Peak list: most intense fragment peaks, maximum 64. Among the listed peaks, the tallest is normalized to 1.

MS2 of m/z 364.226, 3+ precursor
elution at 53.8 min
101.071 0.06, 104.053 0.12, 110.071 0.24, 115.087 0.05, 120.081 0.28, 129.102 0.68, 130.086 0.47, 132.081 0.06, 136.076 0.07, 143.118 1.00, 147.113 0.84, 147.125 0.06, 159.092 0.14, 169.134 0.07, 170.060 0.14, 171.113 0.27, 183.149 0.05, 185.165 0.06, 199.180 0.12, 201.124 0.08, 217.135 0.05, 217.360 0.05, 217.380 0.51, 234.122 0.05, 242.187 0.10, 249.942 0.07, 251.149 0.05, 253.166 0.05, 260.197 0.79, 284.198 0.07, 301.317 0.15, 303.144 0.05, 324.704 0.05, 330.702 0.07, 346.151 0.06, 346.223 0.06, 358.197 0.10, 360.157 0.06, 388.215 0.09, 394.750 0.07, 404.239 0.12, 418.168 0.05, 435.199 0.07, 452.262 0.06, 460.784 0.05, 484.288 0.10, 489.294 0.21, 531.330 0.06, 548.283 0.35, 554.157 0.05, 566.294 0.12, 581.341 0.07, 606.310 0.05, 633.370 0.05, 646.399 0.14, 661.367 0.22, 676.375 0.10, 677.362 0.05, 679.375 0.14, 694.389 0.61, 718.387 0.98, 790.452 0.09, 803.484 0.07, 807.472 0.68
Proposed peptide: LGIIYRDLK - tentative, 50%; else LGIIYRDIK - tentative, 50%
I/L variants: identical fragment masses.
Annotation for the first candidate:
mz,ion
147.113,y1
260.197,y2
531.330,y4
694.389,y5
807.472,y6
404.239,y6²⁺
460.784,y7²⁺
489.294,y8²⁺
171.113,b2
284.198,b3
129.102,y1-H2O
130.086,y1-NH3
242.187,y2-H2O
358.197,y3-NH3
676.375,y5-H2O
677.362,y5-NH3
790.452,y6-NH3
143.118,a2
435.199,internal YRD
548.283,internal IYRD
136.076,imm(Y)

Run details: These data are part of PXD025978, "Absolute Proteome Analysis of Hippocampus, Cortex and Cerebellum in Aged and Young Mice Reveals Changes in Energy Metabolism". The sample material stems from Mus musculus. The sample was digested using trypsin. Instrument: Q Exactive HF; fragmentation: HCD.